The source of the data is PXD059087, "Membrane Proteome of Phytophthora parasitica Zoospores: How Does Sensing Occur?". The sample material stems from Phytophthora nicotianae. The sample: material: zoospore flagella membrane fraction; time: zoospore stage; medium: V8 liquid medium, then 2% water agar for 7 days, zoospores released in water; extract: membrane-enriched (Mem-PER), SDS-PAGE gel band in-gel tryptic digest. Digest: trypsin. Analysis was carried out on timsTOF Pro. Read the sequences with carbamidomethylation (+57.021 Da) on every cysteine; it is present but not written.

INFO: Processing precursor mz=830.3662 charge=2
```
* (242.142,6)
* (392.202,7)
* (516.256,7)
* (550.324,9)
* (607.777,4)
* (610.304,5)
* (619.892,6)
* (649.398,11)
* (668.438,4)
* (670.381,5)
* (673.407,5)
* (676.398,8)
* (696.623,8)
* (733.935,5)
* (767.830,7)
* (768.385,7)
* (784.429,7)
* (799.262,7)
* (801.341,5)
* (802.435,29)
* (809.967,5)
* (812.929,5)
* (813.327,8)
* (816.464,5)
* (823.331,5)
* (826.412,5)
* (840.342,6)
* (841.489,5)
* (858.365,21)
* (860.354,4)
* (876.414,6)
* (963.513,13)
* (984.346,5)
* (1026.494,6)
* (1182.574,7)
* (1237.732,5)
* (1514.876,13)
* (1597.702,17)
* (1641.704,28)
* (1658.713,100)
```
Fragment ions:
ion	m/z
y6	676.398
y9 +TGE	963.513
b9	984.346
Top candidate: M[Oxidation]DESAM[Oxidation]TGESDLLTK, 60% / other, 40%